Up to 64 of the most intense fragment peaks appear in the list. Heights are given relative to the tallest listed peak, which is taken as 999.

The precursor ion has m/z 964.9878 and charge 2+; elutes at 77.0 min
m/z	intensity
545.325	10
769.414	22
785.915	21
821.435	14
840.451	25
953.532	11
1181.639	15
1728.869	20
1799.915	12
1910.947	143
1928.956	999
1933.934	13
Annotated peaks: precursor 1928.956 | y(8) 840.451 | y(7) 769.414 | y(15) 2+ 785.915 | y(17) 1728.869 | y(11) 1181.639 | y(16) 2+ 821.435 | y(18) 1799.915 | y(9) 953.532 | y(5) 545.325
Proposed peptide: EASAGNFADLLAHSDGLIK, 0.90
Modified residues: none; Elemental formula: C84H133N23O29; Calculated mass: 1927.9640 Da; Mass error: -1.5 ppm; Share of listed intensity explained: 88%; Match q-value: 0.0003; Source protein: Glutaredoxin 2 (grxB, P0AC61); Species: Escherichia coli; Order taken from the database: G5-A8, D9-L10, H13-S14, D15-K19

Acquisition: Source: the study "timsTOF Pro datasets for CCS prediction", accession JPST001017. Sample: Escherichia coli. Sample details: run type: fraction series; extract: tryptic digest, SCX StageTip fractionation; fraction: SCX fraction 1. Proteins were cut into peptides with trypsin. Mass spectrometer used: timsTOF Pro.